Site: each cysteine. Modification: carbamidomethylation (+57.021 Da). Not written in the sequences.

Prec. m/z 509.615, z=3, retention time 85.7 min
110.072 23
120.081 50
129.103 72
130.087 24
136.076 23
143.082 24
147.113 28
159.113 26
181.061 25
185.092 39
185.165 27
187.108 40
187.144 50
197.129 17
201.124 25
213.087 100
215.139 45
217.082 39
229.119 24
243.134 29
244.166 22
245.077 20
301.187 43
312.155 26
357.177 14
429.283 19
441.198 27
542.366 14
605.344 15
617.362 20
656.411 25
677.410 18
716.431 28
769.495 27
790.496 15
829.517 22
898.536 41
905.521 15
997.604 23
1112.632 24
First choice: VSMPDVELNLKGPK (confidence 99%)
Intensity explained: 43%
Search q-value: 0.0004
Protein match: AHNAK nucleoprotein (Ahnak, E9Q616)
Precursor neutral mass: 1525.823 Da
What each peak is:
m/z 147.11: y1 +K
m/z 244.17: y2 +P
m/z 301.19: y3 +G
m/z 429.28: y4 +K
m/z 542.37: y5 +L
m/z 656.41: y6 +N
m/z 769.50: y7 +L
m/z 898.54: y8 +E
m/z 997.60: y9 +V
m/z 1112.63: y10 +D
m/z 605.34: y11^2 +P
m/z 187.11: b2 +VS
m/z 129.10: y1-H2O
m/z 130.09: y1-NH3
m/z 159.11: a2
m/z 312.16: int PDV
m/z 357.18: int ELN
m/z 441.20: int PDVE

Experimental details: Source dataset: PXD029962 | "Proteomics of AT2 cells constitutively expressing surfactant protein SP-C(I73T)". Organism(s): Mus musculus. The sample: strain: C57BL/6J; material: isolated lung alveolar type 2 cells; genotype: wild type (WT/CreERT). The proteins underwent trypsin digestion. Instrument: Q Exactive HF (fragmentation by HCD).